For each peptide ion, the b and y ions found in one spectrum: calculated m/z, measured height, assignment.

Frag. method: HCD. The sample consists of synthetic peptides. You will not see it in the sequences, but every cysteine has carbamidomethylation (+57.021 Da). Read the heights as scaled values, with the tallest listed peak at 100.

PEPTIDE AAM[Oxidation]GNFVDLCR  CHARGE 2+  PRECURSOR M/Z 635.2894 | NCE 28
143.081 = 10.0 = b2
175.119 = 10.0 = y1
290.117 = 17.0 = b3
335.150 = 20.0 = y2
347.138 = 5.0 = b4
448.234 = 29.0 = y3
461.181 = 6.0 = b5
563.261 = 69.0 = y4
564.252 = 42.0 = y9 2+
599.771 = 10.0 = y10 2+
608.250 = 9.0 = b6
662.329 = 72.0 = y5
707.318 = 3.0 = b7
809.397 = 56.0 = y6
923.440 = 25.0 = y7
980.462 = 100.0 = y8
1127.497 = 10.0 = y9

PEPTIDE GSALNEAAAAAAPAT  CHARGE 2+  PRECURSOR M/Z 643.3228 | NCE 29
120.066 = 6.0 = y1
191.103 = 4.0 = y2
216.098 = 5.0 = b3
288.155 = 100.0 = y3
329.182 = 3.0 = b4
359.193 = 15.0 = y4
430.230 = 2.0 = y5
501.267 = 2.0 = y6
572.267 = 3.0 = b6
643.305 = 15.0 = b7
714.342 = 4.0 = b8
785.379 = 6.0 = b9
856.416 = 9.0 = b10
927.453 = 9.0 = b11
998.490 = 8.0 = b12

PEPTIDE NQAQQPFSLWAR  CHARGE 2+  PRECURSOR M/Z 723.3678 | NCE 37
175.119 = 16.0 = y1
243.109 = 53.0 = b2
246.156 = 6.0 = y2
314.146 = 30.0 = b3
432.235 = 8.0 = y3
442.204 = 5.0 = b4
545.319 = 6.0 = y4
570.263 = 1.0 = b5
632.352 = 13.0 = y5
779.420 = 6.0 = y6
876.473 = 100.0 = y7
1004.531 = 26.0 = y8
1014.500 = 2.0 = b9
1132.590 = 27.0 = y9
1203.627 = 34.0 = y10

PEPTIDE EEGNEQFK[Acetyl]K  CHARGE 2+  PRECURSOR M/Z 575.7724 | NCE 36
147.113 = 57.0 = y1
259.092 = 13.0 = b2
316.114 = 1.0 = b3
317.218 = 100.0 = y2
430.157 = 1.0 = b4
464.287 = 70.0 = y3
559.199 = 5.0 = b5
592.345 = 21.0 = y4
721.388 = 27.0 = y5
835.431 = 8.0 = y6
892.452 = 44.0 = y7
1021.495 = 2.0 = y8